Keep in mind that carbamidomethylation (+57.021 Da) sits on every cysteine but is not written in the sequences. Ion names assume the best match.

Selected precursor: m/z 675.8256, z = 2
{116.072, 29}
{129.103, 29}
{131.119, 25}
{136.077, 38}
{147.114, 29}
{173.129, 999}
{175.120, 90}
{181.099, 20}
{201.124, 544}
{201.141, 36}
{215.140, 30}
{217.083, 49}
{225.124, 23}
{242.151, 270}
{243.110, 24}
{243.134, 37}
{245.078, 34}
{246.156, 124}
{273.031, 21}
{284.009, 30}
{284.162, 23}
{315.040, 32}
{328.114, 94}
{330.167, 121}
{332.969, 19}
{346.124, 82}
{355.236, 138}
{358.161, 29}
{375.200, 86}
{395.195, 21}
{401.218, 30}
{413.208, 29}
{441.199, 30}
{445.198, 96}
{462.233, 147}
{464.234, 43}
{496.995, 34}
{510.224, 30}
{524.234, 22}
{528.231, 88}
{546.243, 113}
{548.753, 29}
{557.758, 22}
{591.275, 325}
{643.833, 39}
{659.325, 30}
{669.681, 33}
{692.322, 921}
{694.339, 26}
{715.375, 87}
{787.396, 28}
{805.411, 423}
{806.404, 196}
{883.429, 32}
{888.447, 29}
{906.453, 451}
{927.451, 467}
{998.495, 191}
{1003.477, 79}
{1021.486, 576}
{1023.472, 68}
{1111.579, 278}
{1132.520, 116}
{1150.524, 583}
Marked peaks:
| m/z | ion |
|---|---|
| 175.120 | y1 |
| 246.156 | y2 |
| 375.200 | y3 |
| 462.233 | y4 |
| 591.275 | y5 |
| 692.322 | y6 |
| 805.411 | y7 |
| 906.453 | y8 |
| 1021.486 | y9 |
| 1150.524 | y10 |
| 201.124 | b2 |
| 330.167 | b3 |
| 445.198 | b4 |
| 546.243 | b5 |
| 659.325 | b6 |
| 787.396 | y7-18 |
| 888.447 | y8-18 |
| 1003.477 | y9-18 |
| 1132.520 | y10-18 |
| 528.231 | b5-18 |
| 173.129 | a2 |
| 215.140 | TL internal |
| 217.083 | N[Deamidated]T internal |
| 225.124 | LE-18 internal |
| 243.134 | LE internal |
| 245.078 | EN[Deamidated] internal |
| 328.114 | EN[Deamidated]T-18 internal |
| 346.124 | EN[Deamidated]T internal |
| 358.161 | LEN[Deamidated] internal |
Call: SLEN[Deamidated]TLTESEAR
Confidence in the match: 99%
PTMs: deamidation on N4
Formula: C54H91N15O25
Mass error: +4.1 ppm
Backbone bonds with an ion: 10 of 11
Residues the ladder does not order: S1-L2

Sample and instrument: Organism(s): Homo sapiens. Tandem mass spectra were obtained by HCD.